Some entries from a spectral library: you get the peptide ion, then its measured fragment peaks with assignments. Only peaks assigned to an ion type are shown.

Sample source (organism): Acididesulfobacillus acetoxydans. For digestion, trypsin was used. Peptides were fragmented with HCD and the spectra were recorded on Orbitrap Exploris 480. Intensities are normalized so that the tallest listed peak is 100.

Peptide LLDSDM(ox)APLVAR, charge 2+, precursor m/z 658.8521
175.120 15 y1
199.181 88 a2
227.176 34 b2
229.120 5 LD internal
246.158 20 y2
318.095 4 DSD internal
342.204 17 b3
345.226 10 y3
465.134 5 DSDM(ox) internal
555.363 88 y5
570.310 4 y11-CH4SO++
593.307 4 y11-H2O++
602.308 5 y11++
626.402 43 y6
709.441 14 y7-CH4SO
773.435 24 y7
824.468 14 y8-CH4SO
888.464 23 y8
911.503 22 y9-CH4SO
975.499 37 y9
1026.527 54 y10-CH4SO
1072.510 12 y10-H2O
1090.526 100 y10
Estimated confidence: 99%